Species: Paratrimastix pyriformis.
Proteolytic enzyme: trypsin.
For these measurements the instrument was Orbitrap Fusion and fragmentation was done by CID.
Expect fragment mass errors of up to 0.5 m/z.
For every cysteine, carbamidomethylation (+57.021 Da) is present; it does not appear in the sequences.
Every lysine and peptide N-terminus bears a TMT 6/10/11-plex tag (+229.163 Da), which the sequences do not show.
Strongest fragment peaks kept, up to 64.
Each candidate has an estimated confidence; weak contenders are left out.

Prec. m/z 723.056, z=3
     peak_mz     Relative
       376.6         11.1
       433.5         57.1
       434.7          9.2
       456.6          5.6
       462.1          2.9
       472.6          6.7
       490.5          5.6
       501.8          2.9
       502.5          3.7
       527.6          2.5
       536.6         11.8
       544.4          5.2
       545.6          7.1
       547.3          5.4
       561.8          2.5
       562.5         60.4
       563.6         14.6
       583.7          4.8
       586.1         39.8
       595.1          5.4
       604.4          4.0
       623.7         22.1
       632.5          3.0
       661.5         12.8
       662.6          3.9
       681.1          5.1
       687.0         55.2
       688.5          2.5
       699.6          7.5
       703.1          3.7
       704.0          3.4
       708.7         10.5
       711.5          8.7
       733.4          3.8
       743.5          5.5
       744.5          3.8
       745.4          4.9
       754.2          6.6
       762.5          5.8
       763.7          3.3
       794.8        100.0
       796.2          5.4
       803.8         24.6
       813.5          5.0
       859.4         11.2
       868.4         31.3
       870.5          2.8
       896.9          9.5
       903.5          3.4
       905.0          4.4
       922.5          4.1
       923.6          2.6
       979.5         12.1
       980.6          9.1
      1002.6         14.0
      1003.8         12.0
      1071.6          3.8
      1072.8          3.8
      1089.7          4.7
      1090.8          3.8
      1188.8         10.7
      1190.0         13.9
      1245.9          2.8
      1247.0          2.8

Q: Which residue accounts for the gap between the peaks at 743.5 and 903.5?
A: The interval measures 160.0 and matches cysteine (C) with carbamidomethylation, residue mass 160.0.

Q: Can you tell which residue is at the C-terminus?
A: Lysine, K.

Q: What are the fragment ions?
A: 376.6 = y1; 433.5 = y2; 562.5 = y3; 661.5 = y4; 762.5 = y5; 922.5 = y6; 979.5 = y7; 583.7 = y9++; 743.5 = b5; 903.5 = b6; 1002.6 = b7; 1089.7 = b8; 1188.8 = b9; 595.1 = b9++; 1245.9 = b10; 623.7 = b10++; 803.8 = b13++; 868.4 = b14++; 544.4 = y3-H2O; 536.6 = b8-H2O++; 586.1 = b9-H2O++; 794.8 = b13-H2O++; 859.4 = b14-H2O++; 896.9 = b15++ or y15-NH3++; 434.7 = y2 isotope; 563.6 = y3 isotope; 662.6 = y4 isotope; 923.6 = y6 isotope; 980.6 = y7 isotope; 1090.8 = b8 isotope

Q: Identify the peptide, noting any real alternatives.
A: EILGTCVSVGCTVEGK - 99%

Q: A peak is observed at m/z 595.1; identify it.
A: m/z: 595.1 | Ion: b9++ | Description: the first 9 residues (EILGTCVSV), charge 2+

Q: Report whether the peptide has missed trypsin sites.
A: Zero missed sites.

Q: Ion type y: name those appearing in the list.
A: y1, y2, y3, y4, y5, y6, y7 and y9.